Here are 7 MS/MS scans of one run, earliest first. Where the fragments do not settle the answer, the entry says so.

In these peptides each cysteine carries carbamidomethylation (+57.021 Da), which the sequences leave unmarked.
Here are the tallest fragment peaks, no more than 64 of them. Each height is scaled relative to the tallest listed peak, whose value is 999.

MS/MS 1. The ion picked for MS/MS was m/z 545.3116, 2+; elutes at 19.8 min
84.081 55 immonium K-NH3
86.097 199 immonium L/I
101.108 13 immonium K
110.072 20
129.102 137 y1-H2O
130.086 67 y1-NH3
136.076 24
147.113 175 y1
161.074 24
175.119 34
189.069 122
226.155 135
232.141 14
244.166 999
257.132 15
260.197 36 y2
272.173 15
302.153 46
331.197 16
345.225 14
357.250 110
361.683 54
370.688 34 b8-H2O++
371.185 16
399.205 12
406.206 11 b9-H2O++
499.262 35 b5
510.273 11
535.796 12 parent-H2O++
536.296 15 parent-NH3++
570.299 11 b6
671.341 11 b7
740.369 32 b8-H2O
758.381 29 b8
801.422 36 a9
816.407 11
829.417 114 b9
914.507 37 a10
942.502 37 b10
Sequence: RGGIDATSAIK at M+1
Confidence in the match: 0.99
Chemical formula: C45H81N15O16
Calculated mass: 1087.5986 Da
Order taken from the database: R1-D5

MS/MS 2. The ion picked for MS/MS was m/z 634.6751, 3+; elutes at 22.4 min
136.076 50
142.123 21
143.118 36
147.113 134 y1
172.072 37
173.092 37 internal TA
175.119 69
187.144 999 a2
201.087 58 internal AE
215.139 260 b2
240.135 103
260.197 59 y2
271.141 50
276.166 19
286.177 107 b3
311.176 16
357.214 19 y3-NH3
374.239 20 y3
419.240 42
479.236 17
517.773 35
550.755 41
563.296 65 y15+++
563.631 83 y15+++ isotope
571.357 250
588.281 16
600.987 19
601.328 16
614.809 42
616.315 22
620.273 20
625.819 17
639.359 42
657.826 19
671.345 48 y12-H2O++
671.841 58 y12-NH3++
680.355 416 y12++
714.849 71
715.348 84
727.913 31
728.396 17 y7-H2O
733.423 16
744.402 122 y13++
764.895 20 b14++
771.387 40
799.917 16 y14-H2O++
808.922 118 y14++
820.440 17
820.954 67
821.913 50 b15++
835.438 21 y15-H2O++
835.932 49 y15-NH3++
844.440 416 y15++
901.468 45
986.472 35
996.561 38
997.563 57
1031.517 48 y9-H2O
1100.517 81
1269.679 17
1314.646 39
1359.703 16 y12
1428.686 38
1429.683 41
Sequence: TIAEKPGRW[Oxidation]TETAANIK
Confidence in the match: 0.35
Alternatives: something unlisted [0.65]

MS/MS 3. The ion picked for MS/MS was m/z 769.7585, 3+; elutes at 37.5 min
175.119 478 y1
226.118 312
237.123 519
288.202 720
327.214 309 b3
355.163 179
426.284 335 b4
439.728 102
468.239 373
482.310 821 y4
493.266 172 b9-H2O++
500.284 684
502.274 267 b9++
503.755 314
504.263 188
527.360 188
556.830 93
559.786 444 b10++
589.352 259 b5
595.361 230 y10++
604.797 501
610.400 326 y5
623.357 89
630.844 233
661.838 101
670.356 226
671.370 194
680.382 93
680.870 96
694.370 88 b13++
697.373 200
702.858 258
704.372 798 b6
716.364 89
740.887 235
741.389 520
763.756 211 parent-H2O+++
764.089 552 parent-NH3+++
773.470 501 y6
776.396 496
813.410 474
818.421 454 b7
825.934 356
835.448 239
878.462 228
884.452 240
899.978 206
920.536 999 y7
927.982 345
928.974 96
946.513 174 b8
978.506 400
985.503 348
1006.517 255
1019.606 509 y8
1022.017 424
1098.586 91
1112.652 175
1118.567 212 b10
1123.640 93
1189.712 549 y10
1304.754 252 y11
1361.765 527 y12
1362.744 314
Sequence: RAVVYDNKGN[Deamidated]GLVFYKPLPR
Confidence in the match: 0.99
Chemical formula: C107H167N29O28
Calculated mass: 2306.2535 Da
Mass error: +0.1 ppm
Order taken from the database: R1-V3, G11-L12, P17-P19

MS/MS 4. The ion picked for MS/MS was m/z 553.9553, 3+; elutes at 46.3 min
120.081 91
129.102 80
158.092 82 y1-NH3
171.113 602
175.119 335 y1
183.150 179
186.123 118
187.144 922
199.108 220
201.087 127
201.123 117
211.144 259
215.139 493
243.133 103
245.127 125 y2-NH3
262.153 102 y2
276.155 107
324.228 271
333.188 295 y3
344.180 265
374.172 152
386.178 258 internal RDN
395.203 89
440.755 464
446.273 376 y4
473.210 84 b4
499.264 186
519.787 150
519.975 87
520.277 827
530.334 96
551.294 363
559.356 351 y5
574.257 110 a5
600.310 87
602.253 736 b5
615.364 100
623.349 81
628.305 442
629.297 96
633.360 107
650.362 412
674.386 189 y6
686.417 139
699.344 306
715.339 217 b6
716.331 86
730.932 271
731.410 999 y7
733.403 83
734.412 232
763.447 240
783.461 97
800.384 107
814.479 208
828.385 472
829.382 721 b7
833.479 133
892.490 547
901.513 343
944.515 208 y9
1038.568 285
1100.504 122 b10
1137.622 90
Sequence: SRDNEINVGDLLASR at M+1
Confidence in the match: 0.99
Chemical formula: C67H115N23O26
Calculated mass: 1657.8384 Da
Order taken from the database: S1-N4

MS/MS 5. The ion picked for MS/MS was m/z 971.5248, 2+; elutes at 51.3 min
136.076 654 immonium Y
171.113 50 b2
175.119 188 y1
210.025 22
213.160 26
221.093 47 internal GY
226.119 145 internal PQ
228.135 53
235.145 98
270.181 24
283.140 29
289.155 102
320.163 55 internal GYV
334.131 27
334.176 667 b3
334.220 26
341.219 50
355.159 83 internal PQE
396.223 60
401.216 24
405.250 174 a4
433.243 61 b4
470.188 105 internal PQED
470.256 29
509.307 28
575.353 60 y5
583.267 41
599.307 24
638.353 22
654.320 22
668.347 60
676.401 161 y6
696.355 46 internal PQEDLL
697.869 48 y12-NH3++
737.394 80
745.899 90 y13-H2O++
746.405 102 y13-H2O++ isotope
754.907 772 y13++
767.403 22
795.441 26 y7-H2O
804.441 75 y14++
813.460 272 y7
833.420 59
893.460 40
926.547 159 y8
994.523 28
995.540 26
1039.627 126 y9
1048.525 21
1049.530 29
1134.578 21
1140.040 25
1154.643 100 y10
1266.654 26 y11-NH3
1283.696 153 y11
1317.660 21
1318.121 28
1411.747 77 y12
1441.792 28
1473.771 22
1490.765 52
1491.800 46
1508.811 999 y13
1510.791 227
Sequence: IGYVPQEDLLHTSLTVR at M+1
Confidence in the match: 0.99
Chemical formula: C87H141N23O27
Calculated mass: 1940.0367 Da
Order taken from the database: I1-G2, S13-V16

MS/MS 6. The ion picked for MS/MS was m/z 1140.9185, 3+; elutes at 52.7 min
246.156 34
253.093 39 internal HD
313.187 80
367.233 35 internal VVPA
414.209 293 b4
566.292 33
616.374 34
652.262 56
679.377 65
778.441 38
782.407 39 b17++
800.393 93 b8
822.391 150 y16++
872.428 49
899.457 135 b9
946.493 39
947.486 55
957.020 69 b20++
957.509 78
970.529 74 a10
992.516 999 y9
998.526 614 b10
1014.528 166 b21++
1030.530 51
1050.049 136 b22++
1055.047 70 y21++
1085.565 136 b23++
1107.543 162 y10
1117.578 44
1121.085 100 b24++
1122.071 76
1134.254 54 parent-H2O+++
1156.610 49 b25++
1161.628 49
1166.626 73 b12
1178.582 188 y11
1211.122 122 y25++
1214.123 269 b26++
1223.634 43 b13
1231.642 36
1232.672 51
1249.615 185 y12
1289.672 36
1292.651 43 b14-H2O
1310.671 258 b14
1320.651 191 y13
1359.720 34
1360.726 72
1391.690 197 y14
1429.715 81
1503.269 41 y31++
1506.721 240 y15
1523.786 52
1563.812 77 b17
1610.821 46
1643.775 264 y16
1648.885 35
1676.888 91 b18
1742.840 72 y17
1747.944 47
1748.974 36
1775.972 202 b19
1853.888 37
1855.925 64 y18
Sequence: RAADGSLEVVPAGSPGVLVHDAAAADPSQSFALSR at M+2
Confidence in the match: 0.99
Chemical formula: C147H236N44O50
Calculated mass: 3417.7277 Da
Order taken from the database: R1-D4, G5-E8, P11-A12, P15-V17, P27-R35

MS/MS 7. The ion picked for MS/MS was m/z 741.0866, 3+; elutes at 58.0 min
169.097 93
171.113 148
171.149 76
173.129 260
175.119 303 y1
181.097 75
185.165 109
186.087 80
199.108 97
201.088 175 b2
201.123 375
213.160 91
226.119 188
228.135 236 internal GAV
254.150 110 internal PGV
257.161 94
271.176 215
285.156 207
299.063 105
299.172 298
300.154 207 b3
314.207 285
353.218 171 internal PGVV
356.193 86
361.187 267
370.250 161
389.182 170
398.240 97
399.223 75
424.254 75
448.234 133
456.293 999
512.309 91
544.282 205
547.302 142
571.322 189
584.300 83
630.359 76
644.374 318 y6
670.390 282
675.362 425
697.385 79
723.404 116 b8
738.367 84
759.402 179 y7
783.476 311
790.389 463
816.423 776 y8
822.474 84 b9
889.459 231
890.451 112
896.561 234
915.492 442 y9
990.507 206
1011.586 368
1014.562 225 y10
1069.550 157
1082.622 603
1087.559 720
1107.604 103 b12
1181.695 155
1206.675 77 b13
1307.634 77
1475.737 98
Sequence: EAVIGPGVVLDGVVVGDGAVIER at M+1
Confidence in the match: 0.90
Chemical formula: C98H166N26O32
Calculated mass: 2219.2161 Da
Order taken from the database: E1-A2, I4-V8, L10-G12, G18-E22

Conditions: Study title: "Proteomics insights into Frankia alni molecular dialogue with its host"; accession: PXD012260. The analysed material came from Frankia alni ACN14a. Digestion protease: trypsin. Instrument | Q Exactive.